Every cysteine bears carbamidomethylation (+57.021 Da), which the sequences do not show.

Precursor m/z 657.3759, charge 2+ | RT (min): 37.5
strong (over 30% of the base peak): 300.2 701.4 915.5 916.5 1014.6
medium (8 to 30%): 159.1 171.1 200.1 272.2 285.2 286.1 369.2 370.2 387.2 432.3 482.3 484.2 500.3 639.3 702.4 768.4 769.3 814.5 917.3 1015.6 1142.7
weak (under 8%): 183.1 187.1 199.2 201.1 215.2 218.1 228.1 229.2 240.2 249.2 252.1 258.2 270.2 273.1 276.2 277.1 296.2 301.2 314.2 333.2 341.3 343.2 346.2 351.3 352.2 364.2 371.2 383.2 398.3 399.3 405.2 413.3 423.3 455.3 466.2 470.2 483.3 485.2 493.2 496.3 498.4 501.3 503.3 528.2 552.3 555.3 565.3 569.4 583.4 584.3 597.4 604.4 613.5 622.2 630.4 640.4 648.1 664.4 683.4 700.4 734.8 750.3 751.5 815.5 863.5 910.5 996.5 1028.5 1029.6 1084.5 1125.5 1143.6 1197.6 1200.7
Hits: {"IWVTLPTAVDAK": "99%"}
PTMs: none
Calculated mass: 1312.7391 Da
Precursor mass error: -1.4 ppm
Share of listed intensity explained: 55%
Bonds covered: 10 of 11
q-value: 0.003
Neutral mass: 1312.737 Da
Stretches of unproven order: A11-K12
Ions assigned: 915.5 = y9; 701.4 = y7; 1014.6 = y10; 300.2 = b2; 916.5 = y9 isotope; 272.2 = a2; 1015.6 = y10 isotope; 702.4 = y7 isotope; 200.1 = y2-H2O; 814.5 = y8; 159.1 = W immonium; 482.3 = b4-H2O; 500.3 = b4; 432.3 = y4; 503.3 = y5; 399.3 = b3; 683.4 = y7-H2O; 333.2 = y3; 218.1 = y2; 604.4 = y6; 815.5 = y8 isotope; 1200.7 = y11; 613.5 = b5; 501.3 = b4 isotope

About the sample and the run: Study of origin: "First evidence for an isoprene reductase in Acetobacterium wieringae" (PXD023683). Conditions of this sample: organism: enrichment culture (Acetobacterium wieringae and Comamonas sp.); material: cells; medium: H2/bicarbonate minimal medium; treatment: isoprene; time: 10 days. Proteins were proteolysed with trypsin. Acquisition: HCD on Orbitrap Fusion Lumos. Low-resolution MS/MS; allow 0.5 m/z on fragment masses.